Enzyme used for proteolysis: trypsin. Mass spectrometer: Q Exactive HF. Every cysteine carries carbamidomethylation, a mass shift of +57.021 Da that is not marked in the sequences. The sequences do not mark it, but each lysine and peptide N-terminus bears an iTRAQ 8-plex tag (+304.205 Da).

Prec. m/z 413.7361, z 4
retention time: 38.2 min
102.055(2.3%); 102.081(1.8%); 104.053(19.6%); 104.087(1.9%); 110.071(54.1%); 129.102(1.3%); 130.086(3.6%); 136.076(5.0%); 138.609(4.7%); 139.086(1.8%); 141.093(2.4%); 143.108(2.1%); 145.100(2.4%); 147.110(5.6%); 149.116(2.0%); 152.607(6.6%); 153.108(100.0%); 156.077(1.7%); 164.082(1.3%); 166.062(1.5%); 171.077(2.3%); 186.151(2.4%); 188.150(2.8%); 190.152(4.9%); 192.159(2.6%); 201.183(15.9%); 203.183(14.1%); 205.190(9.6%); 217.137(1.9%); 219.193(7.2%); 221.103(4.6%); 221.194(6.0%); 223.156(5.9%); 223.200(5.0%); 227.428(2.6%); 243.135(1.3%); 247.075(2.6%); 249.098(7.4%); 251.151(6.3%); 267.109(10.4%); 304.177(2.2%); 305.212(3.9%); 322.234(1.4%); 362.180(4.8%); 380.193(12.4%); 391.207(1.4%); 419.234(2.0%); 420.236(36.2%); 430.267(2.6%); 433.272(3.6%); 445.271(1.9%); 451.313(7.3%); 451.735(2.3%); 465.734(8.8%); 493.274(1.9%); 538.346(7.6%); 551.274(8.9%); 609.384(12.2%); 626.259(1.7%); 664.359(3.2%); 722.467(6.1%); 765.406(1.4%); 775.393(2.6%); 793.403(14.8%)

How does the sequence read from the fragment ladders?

Neutral precursor mass: 1650.915 Da, from m/z 413.7361 at charge 4+.

From the C-terminus, the y series, with water plus one proton (19.018) as its origin:
y1 451.313: +432.295 = K(+304.21)
y2 538.346: +87.033 = S
y3 609.384: +71.038 = A
y4 722.467: +113.083 = L/I
From: last y ion; to: whole peptide (MH+); difference: 929.46 = an unread stretch

Reading the b ions from the N-terminus, with a proton (1.007) as the start:
b1 420.236: +419.229 = possibly D, after taking off the terminal +304.21
b2 551.274: +131.038 = M
b3 664.359: +113.085 = L/I
b4 793.403: +129.044 = E

From b 793.403, y 722.467 and the neutral mass: 137.06 = H

So far the sequence reads {419.229}MLEHLASK, with masses in place of the unread parts. I and L are not distinguished.

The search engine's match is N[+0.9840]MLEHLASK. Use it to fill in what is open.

419.229 = [+304.2054]-N[+0.9840] (calculated 419.232)
Calculated mass 1650.922 Da; observed 1650.915 Da.

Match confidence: confident, 99%
Fragment ions: Imm-E (102.055); Imm-M (104.053); Imm-H (110.071); whole tag (305.212); int(LEH-H2O) (362.180); int(LEH) (380.193); b1 (420.236); y5 2+ (430.267); y1 (451.313); b5 2+ (465.734); int(LEHL) (493.274); y2 (538.346); b2 (551.274); y3 (609.384); b3 (664.359); y4 (722.467); a4 (765.406); b4-H2O (775.393); b4 (793.403)